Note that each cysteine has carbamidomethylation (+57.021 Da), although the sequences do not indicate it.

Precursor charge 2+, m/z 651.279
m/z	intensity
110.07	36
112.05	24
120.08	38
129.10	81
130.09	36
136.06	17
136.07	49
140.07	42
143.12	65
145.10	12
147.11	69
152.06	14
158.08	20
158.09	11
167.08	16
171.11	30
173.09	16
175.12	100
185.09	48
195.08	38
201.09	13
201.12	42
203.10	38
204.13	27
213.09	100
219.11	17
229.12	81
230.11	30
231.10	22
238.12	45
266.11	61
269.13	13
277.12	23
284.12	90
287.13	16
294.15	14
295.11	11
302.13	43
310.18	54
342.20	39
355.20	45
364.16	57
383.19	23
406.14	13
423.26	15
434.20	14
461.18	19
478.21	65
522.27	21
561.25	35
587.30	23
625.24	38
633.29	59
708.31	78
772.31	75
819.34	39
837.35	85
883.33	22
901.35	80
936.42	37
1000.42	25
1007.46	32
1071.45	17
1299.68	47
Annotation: [(120.08, "imm F"), (129.10, "y1-H2O"), (130.09, "y1-NH3"), (147.11, "y1"), (203.10, "a2"), (204.13, "y2"), (213.09, "b2-H2O"), (231.10, "b2"), (284.12, "b3-H2O"), (302.13, "b3"), (364.16, "y3"), (383.19, "b4-H2O"), (461.18, "y4-NH3"), (478.21, "y4"), (561.25, "y5-CH4SO"), (625.24, "y5"), (708.31, "y6-CH4SO"), (772.31, "y6"), (837.35, "y7-CH4SO"), (883.33, "y7-H2O"), (901.35, "y7"), (936.42, "y8-CH4SO"), (1000.42, "y8"), (1007.46, "y9-CH4SO"), (1071.45, "y9")]
Call: ETAVEFM[Oxidation]NCGK (secure)
Modifications: oxidation on M7; Explained intensity: 49%; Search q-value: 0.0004; Observed mass: 1300.543 Da

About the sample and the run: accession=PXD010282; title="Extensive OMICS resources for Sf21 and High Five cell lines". The study's record names Spodoptera frugiperda and Trichoplusia ni. Proteins were cut into peptides with trypsin. The software merged each recognised isotope cluster into one peak at charge 1.